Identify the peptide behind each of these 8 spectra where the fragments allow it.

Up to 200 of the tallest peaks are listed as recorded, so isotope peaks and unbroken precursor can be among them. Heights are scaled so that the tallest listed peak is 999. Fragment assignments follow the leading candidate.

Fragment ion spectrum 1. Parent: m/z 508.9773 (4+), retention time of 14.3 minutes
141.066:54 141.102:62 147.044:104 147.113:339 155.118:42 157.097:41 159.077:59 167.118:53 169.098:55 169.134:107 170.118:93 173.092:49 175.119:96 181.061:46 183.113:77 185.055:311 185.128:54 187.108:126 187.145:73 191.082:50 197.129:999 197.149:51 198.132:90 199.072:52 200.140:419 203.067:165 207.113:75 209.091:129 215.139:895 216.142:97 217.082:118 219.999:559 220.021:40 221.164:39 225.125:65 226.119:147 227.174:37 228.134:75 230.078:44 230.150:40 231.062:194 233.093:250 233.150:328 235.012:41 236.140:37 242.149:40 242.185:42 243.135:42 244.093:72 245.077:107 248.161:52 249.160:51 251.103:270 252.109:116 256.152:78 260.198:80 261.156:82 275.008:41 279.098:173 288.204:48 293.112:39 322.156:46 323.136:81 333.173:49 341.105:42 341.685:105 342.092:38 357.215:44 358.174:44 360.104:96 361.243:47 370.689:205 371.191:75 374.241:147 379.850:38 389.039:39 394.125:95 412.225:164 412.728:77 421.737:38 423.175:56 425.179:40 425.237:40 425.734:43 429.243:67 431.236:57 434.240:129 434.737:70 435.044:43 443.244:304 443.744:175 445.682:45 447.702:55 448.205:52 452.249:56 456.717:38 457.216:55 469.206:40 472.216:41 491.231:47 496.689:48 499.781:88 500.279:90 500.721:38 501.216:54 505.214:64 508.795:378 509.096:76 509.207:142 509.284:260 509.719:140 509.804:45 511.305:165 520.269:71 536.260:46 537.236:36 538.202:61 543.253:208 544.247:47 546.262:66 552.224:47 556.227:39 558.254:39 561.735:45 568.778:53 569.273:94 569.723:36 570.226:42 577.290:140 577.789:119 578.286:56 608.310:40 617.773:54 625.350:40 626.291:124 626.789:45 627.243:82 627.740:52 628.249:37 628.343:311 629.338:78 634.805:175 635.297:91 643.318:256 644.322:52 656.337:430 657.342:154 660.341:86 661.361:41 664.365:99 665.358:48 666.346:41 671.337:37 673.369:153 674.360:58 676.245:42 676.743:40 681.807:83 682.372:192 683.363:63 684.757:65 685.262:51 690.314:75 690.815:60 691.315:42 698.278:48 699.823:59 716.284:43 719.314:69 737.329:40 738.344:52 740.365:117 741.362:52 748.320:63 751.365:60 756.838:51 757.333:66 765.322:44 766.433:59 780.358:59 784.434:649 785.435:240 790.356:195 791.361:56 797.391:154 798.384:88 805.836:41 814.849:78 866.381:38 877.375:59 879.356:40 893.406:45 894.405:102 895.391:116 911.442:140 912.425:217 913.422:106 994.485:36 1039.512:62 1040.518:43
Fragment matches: y1 at 147.113; a2 at 215.139; a2 13C at 216.142; b2-H2O at 225.125; y2-H2O at 242.185; b2 at 243.135; y4²⁺ at 256.152; y2 at 260.198; y6-NH3²⁺ at 333.173; y6²⁺ at 341.685; internal-DDE-H2O at 342.092; y3-NH3 at 357.215; internal-N[Deamidated]NK at 358.174; internal-DDE at 360.104; y3 at 374.241; internal-YDD at 394.125; internal-GNHN at 423.175; y8-NH3²⁺ at 447.702; y8-NH3²⁺ 13C at 448.205; internal-N[Deamidated]NKN at 472.216; y4 at 511.305; y9²⁺ at 520.269; b9²⁺ at 561.735; y10-NH3²⁺ at 568.778; y10²⁺ at 577.290; y10²⁺ 13C at 577.789; y10²⁺ 13C2 at 578.286; y5-NH3 at 608.310; y5 at 625.350; y11-NH3²⁺ at 626.291; y11-NH3²⁺ 13C at 626.789; y11²⁺ at 634.805; y16³⁺ at 635.297; y6 at 682.372; y12-H2O²⁺ at 690.314; y12-H2O²⁺ 13C at 690.815; y12-H2O²⁺ 13C2 at 691.315; y13-NH3²⁺ at 748.320; y13²⁺ at 756.838; y13²⁺ 13C at 757.333; y7-NH3 at 780.358; y7 at 797.391; y14-NH3²⁺ at 805.836; y8-NH3 at 894.405; y8 at 911.442
First choice: EIYDDEN[Deamidated]NKNDGNHNIK
Reliability: probable, 85%
Alternatives: EIYDDENN[Deamidated]KNDGNHNIK [outside chance, 10%]
Same sequence; the site is what is uncertain.

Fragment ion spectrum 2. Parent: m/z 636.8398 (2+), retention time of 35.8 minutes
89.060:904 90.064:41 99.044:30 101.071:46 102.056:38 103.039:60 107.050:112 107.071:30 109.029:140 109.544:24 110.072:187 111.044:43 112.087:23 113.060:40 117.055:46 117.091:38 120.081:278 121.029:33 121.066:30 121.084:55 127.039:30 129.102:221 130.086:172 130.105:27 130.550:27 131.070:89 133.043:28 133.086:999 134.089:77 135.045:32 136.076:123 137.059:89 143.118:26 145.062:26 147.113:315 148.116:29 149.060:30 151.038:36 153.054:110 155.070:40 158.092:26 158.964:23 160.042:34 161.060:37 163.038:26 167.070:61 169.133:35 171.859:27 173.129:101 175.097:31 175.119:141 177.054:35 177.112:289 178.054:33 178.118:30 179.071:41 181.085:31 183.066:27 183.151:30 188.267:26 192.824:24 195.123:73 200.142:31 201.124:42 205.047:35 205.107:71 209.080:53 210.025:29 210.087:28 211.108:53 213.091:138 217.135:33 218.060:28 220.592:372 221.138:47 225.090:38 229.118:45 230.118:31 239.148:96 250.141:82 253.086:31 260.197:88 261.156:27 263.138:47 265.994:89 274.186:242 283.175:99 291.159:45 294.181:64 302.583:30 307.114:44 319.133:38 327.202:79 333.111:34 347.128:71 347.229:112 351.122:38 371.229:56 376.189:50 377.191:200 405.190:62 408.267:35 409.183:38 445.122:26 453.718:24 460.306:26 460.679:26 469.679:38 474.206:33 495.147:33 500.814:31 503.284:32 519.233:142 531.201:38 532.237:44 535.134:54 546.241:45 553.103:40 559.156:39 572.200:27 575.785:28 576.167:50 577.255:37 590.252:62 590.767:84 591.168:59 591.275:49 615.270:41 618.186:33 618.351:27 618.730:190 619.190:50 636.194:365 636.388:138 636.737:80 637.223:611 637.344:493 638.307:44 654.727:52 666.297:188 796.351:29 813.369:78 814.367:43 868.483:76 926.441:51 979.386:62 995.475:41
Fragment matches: immonium H at 110.072; immonium F at 120.081; immonium F 13C at 121.084; y1-H2O at 129.102; y1-NH3 at 130.086; y1-H2O 13C at 130.105; y1 at 147.113; y1 13C at 148.116; b2 at 211.108; y2 at 260.197; y3 at 347.229; a4 at 377.191; b4 at 405.190; y4 at 460.306; y8²⁺ at 503.284; b5 at 519.233; a6 at 638.307; b6 at 666.297; b7-NH3 at 796.351; b7 at 813.369; b7 13C at 814.367; y7 at 868.483; b8 at 926.441; b9-H2O at 995.475
First choice: LN[Ammonia-loss]GHNFFLSLK
Reliability: favoured, 70%
Alternatives: anything else [outside chance, 30%]

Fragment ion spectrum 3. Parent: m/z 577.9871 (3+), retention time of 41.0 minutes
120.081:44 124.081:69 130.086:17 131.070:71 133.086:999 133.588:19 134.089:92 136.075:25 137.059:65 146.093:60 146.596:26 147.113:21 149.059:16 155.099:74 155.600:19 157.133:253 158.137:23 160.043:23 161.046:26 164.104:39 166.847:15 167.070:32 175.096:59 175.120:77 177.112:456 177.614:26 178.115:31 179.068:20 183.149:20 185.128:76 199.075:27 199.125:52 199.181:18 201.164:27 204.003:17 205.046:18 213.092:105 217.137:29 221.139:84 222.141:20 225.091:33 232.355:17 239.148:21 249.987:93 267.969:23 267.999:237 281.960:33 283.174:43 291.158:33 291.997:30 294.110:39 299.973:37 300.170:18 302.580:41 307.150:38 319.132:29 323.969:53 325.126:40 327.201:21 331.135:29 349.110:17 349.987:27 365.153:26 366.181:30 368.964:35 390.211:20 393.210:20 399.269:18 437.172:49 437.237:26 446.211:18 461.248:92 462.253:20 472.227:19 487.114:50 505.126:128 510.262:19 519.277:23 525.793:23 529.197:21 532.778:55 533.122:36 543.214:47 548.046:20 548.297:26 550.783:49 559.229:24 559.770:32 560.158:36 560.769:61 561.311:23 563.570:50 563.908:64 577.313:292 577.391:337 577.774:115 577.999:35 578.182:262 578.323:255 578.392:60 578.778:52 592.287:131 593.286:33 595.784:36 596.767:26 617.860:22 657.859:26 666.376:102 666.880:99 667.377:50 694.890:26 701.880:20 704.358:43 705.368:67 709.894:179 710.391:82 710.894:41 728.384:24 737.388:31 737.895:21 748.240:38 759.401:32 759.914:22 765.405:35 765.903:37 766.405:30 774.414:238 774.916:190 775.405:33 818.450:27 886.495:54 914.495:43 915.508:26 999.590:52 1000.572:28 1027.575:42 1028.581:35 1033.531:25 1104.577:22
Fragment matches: no assignments
First choice: not identified

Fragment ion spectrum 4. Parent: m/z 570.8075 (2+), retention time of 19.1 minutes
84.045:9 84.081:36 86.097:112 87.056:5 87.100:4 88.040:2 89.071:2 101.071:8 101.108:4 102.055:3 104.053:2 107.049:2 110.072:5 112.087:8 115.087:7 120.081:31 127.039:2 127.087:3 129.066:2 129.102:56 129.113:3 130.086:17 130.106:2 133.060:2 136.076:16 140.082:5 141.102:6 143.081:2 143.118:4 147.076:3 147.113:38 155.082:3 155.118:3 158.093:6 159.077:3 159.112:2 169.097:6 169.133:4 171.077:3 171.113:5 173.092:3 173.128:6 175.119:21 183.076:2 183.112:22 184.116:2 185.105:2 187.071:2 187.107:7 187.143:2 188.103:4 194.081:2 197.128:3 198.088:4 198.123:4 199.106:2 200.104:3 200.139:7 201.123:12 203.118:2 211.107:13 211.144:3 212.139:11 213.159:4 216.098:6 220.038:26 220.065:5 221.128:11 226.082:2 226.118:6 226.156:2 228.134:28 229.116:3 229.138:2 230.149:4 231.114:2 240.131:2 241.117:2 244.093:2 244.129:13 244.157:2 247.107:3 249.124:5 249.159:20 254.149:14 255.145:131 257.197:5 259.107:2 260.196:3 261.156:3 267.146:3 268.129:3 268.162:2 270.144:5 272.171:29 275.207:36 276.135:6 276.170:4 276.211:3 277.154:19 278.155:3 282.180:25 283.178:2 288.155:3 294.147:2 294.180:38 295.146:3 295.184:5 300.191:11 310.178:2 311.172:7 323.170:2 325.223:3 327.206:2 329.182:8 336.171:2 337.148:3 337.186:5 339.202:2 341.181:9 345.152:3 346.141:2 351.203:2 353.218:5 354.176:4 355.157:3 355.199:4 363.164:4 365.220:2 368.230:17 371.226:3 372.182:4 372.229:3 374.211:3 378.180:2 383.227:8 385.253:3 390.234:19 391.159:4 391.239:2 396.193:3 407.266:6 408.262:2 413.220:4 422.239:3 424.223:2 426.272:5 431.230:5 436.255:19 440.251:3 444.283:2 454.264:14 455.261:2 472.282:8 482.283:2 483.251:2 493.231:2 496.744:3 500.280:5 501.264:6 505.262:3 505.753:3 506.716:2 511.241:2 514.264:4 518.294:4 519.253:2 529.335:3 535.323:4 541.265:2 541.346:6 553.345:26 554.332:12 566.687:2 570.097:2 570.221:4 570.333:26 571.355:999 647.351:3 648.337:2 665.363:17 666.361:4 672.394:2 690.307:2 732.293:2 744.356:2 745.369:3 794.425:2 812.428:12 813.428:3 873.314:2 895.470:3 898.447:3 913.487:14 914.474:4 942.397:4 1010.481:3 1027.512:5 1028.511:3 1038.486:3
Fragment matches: immonium Q-NH3 at 84.045; immonium K-NH3 at 84.081; immonium L/I at 86.097; immonium N at 87.056; immonium L/I 13C at 87.100; immonium Q at 101.071; immonium K at 101.108; immonium F at 120.081; y1-H2O at 129.102; y1-NH3 at 130.086; y1-H2O 13C at 130.106; y1 at 147.113; a2 at 200.139; b2-NH3 at 211.107; b2 at 228.134; b2 13C at 229.138; y2-H2O at 257.197; y2 at 275.207; y2 13C at 276.211; b3-H2O at 311.172; b3 at 329.182; internal-NTF at 363.164; internal-TFF-H2O at 378.180; y3 at 390.234; internal-FQN[Deamidated] at 391.159; y3 13C at 391.239; internal-TFF at 396.193; y4-H2O at 500.280; y4-NH3 at 501.264; y8-H2O²⁺ at 505.262; y8-NH3²⁺ at 505.753; y8²⁺ at 514.264; y4 at 518.294; internal-FQN[Deamidated]K at 519.253; y5-NH3 at 648.337; y5 at 665.363; y5 13C at 666.361; y6 at 812.428; y6 13C at 813.428; y7-H2O at 895.470; y8 at 1027.512; y8 13C at 1028.511
First choice: LNTFFQN[Deamidated]KK
Reliability: secure, 99%

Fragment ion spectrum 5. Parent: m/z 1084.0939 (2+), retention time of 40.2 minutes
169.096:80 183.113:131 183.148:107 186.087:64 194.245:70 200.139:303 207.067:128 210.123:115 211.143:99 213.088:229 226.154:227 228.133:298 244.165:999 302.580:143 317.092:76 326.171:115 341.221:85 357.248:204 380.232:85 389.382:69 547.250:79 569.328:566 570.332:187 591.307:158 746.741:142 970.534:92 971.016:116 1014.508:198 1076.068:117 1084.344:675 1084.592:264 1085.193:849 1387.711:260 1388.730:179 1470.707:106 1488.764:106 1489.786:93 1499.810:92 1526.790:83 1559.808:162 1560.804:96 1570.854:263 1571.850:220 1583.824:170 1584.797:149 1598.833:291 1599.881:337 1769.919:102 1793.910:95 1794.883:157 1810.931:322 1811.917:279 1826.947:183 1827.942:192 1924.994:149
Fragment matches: internal-PI-CO at 183.148; a2 at 200.139; b2-H2O at 210.123; internal-PI at 211.143; internal-PD at 213.088; y2-H2O at 226.154; b2 at 228.133; y2 at 244.165; internal-PDL at 326.171; b3 at 341.221; y3 at 357.248; b4-H2O at 380.232; y5 at 569.328; y5 13C at 570.332; y18²⁺ at 970.534; b10 at 1014.508; y12 at 1387.711; y13 at 1488.764; b14 at 1499.810; y14 at 1559.808; y14 13C at 1560.804; a15 at 1570.854; a15 13C at 1571.850; b15 at 1598.833; y16 at 1769.919; b17-NH3 at 1793.910; b17 at 1810.931; y17 at 1826.947; y17 13C at 1827.942
First choice: QVIGPIATPDLIC[Carbamidomethyl]VVPDLPK + a sodium ion in place of a proton (+21.982 Da) (site open)
Reliability: probable, 90%

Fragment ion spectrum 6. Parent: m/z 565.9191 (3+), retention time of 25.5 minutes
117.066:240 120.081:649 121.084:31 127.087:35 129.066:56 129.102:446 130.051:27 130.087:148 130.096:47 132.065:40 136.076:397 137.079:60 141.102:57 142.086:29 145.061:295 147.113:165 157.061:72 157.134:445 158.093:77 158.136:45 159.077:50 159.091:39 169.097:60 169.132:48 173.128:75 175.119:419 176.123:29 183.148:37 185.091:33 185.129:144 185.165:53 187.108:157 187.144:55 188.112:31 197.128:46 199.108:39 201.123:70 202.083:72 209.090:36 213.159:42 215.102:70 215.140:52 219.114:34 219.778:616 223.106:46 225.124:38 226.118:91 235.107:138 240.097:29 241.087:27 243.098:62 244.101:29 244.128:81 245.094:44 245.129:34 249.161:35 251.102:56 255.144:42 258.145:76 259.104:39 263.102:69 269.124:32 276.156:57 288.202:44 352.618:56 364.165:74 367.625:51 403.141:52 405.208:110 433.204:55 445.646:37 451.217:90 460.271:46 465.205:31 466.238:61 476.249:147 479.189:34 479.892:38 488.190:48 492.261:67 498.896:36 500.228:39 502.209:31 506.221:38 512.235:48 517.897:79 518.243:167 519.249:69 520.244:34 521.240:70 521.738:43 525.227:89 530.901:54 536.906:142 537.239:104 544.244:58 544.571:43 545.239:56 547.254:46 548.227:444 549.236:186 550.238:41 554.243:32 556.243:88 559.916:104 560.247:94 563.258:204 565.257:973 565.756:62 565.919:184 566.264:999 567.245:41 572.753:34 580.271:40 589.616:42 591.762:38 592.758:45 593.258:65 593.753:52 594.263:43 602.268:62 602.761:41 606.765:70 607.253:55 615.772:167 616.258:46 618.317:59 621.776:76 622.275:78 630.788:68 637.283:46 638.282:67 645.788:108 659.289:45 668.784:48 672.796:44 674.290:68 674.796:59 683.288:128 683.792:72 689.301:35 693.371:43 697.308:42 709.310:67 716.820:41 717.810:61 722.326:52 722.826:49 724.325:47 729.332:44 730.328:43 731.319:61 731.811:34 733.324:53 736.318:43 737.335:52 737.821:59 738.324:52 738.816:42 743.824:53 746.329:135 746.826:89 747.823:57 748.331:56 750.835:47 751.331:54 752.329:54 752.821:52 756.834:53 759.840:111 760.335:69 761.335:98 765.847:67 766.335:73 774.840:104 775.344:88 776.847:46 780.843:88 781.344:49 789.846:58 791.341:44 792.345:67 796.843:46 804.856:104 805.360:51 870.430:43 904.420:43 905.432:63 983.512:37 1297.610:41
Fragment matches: no assignments
First choice: no confident match

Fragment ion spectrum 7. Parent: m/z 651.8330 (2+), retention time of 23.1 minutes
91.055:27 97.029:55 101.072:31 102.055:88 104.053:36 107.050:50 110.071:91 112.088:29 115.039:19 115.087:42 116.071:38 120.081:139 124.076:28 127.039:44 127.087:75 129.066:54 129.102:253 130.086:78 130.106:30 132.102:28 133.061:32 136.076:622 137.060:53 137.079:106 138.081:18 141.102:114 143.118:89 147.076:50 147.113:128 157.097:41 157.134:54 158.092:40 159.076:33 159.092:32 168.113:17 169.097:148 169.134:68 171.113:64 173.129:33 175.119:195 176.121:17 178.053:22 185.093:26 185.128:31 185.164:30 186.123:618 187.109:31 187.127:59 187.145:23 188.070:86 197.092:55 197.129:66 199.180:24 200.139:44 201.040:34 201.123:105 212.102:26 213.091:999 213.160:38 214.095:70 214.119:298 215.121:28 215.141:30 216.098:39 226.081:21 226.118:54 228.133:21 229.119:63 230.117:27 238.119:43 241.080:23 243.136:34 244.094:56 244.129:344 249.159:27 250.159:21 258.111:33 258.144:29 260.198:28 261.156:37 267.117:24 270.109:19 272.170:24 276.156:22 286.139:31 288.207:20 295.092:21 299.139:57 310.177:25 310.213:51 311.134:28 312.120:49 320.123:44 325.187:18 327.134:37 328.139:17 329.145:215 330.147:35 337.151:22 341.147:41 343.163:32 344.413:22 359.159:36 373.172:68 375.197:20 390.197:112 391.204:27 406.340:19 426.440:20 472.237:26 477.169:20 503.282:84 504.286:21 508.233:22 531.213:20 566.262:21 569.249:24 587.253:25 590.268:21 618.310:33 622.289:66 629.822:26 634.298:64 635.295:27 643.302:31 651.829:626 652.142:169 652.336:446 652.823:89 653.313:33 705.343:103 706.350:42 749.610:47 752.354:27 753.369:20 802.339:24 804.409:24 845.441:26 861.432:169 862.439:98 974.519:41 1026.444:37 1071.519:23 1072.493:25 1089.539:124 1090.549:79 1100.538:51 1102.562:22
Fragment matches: immonium E at 102.055; y1-H2O at 129.102; y1-NH3 at 130.086; y1-H2O 13C at 130.106; y1 at 147.113; a2 at 186.123; a2 13C at 187.127; b2-NH3 at 197.092; b2 at 214.119; b2 13C at 215.121; internal-GVS-H2O at 226.118; internal-GVS at 244.129; y2-H2O at 258.144; y2 at 276.156; internal-DIG at 286.139; b3-H2O at 311.134; b3-NH3 at 312.120; b3 at 329.145; b3 13C at 330.147; internal-DIN at 343.163; internal-GVSD at 359.159; y3-NH3 at 373.172; y3 at 390.197; y3 13C at 391.204; y4 at 503.282; y4 13C at 504.286; y5 at 618.310; precursor²⁺ at 651.829; precursor²⁺ 13C at 652.336; y6 at 705.343; y6 13C at 706.350; y7 at 804.409; y8 at 861.432; y8 13C at 862.439; y9 at 974.519; y10 at 1089.539; y10 13C at 1090.549
First choice: NVDIGVSDINEK
Reliability: secure, 99%

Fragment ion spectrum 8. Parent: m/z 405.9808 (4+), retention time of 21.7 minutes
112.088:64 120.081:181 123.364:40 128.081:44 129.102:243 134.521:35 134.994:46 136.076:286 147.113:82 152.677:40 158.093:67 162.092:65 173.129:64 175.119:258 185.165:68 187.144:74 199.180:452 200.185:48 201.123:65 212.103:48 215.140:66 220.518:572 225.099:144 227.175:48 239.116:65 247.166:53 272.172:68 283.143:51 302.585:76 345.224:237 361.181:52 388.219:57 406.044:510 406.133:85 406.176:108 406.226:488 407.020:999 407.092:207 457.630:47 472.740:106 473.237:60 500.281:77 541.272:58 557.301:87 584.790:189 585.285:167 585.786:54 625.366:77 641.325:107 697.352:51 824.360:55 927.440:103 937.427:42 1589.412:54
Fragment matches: immonium R-NH3 at 112.088; y1-NH3 at 158.093; y1 at 175.119; a2 at 199.180; a2 13C at 200.185; b2 at 227.175; y3 at 345.224; y9³⁺ at 361.181; y8²⁺ at 472.740; y9²⁺ at 541.272; y5 at 557.301; y10²⁺ at 584.790; y11²⁺ at 641.325; y8-NH3 at 927.440
First choice: IILISHC[Carbamidomethyl]GR[Methyl]PDGLR
Reliability: probable, 85%
Alternatives: anything else [outside chance, 15%]

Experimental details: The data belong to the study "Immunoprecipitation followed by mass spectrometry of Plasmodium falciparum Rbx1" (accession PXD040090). Source species: Plasmodium falciparum 3D7. Recorded for this sample: treatment: Myc-Trap immunoprecipitation; extract: anti-Myc immunoprecipitate eluate. Proteolysis was carried out with trypsin. Fragmentation was carried out by HCD, with Q Exactive HF as the instrument.